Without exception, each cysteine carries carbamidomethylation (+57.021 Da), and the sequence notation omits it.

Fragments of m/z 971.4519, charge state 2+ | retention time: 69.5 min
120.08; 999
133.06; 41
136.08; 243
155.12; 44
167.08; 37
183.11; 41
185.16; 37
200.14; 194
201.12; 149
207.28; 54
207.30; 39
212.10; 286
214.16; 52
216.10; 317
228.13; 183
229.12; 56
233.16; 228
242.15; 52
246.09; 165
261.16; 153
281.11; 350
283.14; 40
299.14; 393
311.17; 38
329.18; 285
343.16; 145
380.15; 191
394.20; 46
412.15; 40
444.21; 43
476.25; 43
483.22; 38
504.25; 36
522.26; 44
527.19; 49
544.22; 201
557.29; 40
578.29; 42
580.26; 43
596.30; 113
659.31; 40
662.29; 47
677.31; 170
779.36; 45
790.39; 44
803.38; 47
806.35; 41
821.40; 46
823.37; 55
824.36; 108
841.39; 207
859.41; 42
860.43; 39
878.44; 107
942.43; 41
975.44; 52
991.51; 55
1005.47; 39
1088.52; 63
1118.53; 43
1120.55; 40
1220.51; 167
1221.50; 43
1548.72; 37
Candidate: MNPNSPSITYDISQLFD, probability 0.99
Modifications: none
Chemical formula: C85H128N20O30S
Calculated monoisotopic mass: 1940.8826 Da
Mass error: +3.4 ppm
Backbone bonds with an ion: 8 of 16
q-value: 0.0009
Taxon: Homo sapiens
Observed mass: 1940.889 Da
Matched peaks: 120.08 = imm. F | 136.08 = imm. Y | 246.09 = b2 | 281.11 = y2 | 299.14 = internal PNS | 311.17 = internal ISQ-H2O | 329.18 = internal ISQ | 380.15 = internal TYD | 394.20 = y3 | 444.21 = internal DISQ | 476.25 = internal SQLF | 483.22 = internal PNSPS | 504.25 = y4-H2O | 522.26 = y4 | 527.19 = b5-NH3 | 544.22 = b5 | 596.30 = internal PNSPSI | 677.31 = internal PSITYD | 823.37 = b8-H2O | 824.36 = b8-NH3 | 841.39 = b8 | 942.43 = b9 | 1220.51 = b11 | 1548.72 = b14

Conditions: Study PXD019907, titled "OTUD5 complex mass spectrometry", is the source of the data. The sample comes from Homo sapiens. Experimental condition: strain: Hep3B; material: nuclear extract; genotype: stable Flag-OTUD5 overexpression; treatment: bait: Flag-OTUD5; medium: DMEM with 10% FBS; extract: anti-Flag M2 immunoprecipitation. The peptides come from proteins digested with trypsin. MS2 spectra: HCD, acquired on Q Exactive HF.